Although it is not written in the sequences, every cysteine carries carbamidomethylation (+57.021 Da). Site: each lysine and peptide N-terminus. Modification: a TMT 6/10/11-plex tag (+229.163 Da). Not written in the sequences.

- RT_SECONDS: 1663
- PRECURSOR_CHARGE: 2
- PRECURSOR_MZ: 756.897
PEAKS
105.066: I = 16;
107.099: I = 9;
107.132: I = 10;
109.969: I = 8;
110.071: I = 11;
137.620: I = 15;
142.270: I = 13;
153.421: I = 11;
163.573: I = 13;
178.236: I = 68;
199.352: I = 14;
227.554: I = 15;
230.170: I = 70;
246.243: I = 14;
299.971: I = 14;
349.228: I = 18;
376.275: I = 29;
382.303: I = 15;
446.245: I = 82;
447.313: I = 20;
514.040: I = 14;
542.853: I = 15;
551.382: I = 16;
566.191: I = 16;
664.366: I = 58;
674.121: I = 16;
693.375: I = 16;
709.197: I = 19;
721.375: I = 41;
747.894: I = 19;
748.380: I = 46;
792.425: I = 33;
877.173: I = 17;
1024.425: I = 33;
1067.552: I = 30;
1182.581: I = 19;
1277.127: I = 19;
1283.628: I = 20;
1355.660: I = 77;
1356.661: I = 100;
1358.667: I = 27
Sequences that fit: {"TDFQQGCAK": 0.99}
Modified residues: only the fixed ones
Chemical formula: C59[13C]8H107N15[15N]2O20S
Bonds covered: 6 of 8
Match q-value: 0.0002
Species: Felis catus
Order not fixed by the main ion series: F3-Q4, G6-C7
Peak annotations:
376.275 y1
447.313 y2
664.366 y4
792.425 y5
1067.552 y7
1182.581 y8
446.245 b2
721.375 b4
693.375 a4
747.894 prec-H2O++
748.380 prec-NH3++
230.170 cleaved tag

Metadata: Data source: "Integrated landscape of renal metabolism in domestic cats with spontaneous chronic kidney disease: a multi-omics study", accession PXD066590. Source organism: Felis catus. Proteolysis: trypsin. Measured on Orbitrap Fusion Lumos.